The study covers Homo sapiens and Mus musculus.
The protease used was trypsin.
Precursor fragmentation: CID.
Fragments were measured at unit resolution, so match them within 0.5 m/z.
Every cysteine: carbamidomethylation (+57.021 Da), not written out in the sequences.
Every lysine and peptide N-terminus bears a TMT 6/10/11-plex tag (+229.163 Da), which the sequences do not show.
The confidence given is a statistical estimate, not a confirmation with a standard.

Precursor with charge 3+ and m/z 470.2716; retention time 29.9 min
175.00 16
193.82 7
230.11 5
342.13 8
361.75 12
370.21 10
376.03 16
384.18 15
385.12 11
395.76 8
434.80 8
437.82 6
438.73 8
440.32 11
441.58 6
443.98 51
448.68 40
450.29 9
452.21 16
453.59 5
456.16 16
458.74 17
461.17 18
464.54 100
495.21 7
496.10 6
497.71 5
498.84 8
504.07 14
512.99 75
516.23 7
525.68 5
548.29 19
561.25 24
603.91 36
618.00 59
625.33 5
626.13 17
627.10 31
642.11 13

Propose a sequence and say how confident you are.
RFPHEQPLR
Confidence in the match: very strong

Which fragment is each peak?
175.00 (y1) | 642.11 (y5) | 438.73 (y7++) | 384.18 (b4++) | 448.68 (b5++) | 561.25 (b7++) | 618.00 (b8++) | 516.23 (b2-NH3) | 342.13 (b6+++ or y8+++) | 512.99 (b6++ or y4) | 464.54 (p-H2O+++)

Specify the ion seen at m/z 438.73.
It is y7++ at m/z 438.73: the last 7 residues (PHEQPLR), charge 2+.